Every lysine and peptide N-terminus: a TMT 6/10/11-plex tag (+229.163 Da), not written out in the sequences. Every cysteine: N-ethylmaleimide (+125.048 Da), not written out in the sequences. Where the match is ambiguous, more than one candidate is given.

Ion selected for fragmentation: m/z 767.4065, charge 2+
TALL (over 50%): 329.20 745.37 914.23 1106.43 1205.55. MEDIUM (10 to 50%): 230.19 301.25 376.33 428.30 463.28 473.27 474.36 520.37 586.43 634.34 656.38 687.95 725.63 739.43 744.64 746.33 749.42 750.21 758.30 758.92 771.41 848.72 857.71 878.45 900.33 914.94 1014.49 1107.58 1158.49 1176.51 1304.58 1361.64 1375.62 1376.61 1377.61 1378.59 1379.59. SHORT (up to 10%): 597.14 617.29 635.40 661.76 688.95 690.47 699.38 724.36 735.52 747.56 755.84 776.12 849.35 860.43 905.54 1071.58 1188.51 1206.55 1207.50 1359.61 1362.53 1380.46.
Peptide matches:
1) VVCDENGSK - confident, 99%
PTMs: only the fixed ones
Elemental formula: C59[13C]8H110N14[15N]2O22S
Calculated mass: 1532.7910 Da
Intensity explained: 38%
Bonds covered: 8 of 8
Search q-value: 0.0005
Observed mass: 1532.798 Da
Ions assigned:
a1 301.25
b1 329.20
y1 376.33
b2 428.30
y2 463.28
y3 520.37
y4-NH3 617.29
y4 634.34
y4 iso1 635.40
b3 656.38
p-H2O^2 758.30
b4 771.41
y6-H2O 860.43
y6 878.45
b5 900.33
b6 1014.49
b7 1071.58
y7 1106.43
y7 iso1 1107.58
b8 1158.49
y8-NH3 1188.51
y8 1205.55
y8 iso1 1206.55

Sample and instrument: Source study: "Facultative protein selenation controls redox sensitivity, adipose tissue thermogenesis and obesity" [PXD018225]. Source organism: Mus musculus. Enzymatic digestion was performed using trypsin. Setup: LTQ Orbitrap Velos, CID. Fragments were measured at unit resolution, so match them within 0.5 m/z.